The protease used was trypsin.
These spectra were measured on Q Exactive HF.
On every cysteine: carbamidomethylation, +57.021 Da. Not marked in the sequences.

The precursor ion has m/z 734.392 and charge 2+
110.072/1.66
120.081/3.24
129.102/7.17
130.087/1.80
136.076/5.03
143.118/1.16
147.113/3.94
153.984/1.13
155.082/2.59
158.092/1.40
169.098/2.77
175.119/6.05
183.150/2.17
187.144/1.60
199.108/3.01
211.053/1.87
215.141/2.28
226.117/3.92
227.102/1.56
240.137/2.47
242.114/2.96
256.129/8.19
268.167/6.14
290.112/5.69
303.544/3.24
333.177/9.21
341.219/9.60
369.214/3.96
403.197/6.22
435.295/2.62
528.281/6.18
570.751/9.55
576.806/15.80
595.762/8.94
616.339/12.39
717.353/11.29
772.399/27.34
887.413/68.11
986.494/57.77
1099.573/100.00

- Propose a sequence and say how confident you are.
  TPGILVDSAPEAAAR (99%)

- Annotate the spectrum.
  175.119,y1
772.399,y8
887.413,y9
986.494,y10
1099.573,y11
199.108,b2
256.129,b3
369.214,b4
158.092,y1-NH3
341.219,a4
155.082,internal-PG
169.098,internal-AP
227.102,internal-PE
268.167,internal-PGI